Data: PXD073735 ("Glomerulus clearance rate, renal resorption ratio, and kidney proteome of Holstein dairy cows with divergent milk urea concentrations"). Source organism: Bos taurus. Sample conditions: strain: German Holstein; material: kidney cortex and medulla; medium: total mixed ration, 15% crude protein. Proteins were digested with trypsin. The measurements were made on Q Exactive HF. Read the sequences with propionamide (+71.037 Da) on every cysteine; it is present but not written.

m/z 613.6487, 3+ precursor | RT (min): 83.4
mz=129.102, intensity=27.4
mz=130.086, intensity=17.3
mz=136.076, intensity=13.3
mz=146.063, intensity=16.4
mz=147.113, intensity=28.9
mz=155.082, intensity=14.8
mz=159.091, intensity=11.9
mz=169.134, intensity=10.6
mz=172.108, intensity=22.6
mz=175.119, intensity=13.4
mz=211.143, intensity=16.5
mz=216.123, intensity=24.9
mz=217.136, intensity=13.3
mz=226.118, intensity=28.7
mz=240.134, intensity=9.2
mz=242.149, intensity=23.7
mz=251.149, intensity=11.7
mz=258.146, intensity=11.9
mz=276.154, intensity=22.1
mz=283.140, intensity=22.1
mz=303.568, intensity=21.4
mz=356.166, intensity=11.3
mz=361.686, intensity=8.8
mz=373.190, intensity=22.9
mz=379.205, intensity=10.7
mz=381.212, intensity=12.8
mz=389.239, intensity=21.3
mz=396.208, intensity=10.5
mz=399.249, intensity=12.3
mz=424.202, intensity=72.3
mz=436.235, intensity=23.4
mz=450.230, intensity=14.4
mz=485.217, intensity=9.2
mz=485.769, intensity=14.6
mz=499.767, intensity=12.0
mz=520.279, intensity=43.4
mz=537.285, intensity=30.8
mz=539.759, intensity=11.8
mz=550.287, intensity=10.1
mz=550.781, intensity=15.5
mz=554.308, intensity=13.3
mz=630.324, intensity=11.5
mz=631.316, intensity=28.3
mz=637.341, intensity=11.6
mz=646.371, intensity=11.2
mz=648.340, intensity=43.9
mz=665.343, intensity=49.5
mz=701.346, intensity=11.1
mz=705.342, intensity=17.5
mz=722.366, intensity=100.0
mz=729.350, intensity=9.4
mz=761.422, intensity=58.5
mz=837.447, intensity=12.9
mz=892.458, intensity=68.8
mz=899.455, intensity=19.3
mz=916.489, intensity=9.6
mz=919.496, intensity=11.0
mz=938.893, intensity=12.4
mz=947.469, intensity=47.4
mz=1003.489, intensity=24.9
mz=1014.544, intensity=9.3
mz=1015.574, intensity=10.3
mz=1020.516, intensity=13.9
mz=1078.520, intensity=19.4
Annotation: b6+ = 722.366, b3+ = 424.202, y7+ = 892.458, y6+ = 761.422, b5+ = 665.343, b8+ = 947.469, y5+ = 648.340, y4+ = 520.279, b4+ = 537.285, y1+ = 147.113, int(PQ) = 226.118, y5-NH3+ = 631.316, y1-H2O+ = 129.102, y8-NH3+ = 1003.489, int(LQ) = 242.149, int(QML) = 373.190, int(QGP) = 283.140, y2+ = 276.154, y3+ = 389.239, b9+ = 1078.520, b6-NH3+ = 705.342, y1-NH3+ = 130.086, a1+ = 146.063, y9-NH3++ = 550.781, int(GP) = 155.082, y8+ = 1020.516, y6++ = 381.212, y2-H2O+ = 258.146, b9++ = 539.759, int(LH) = 251.149, y5-H2O+ = 630.324, int(HLQ) = 379.205, a3+ = 396.208, y9-H2O++ = 550.287, b6++ = 361.686
Proposed peptides: {"(+42.01)-MLHLQGPQMLQMLEK": 0.99}
PTMs: acetylation on the N-terminus; Monoisotopic mass: 1837.9253 Da; Mass error: -0.5 ppm; Cleavages seen: 12 of 14; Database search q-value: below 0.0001; Measured neutral mass: 1837.924 Da; Residues whose order the peaks leave open: M1-H3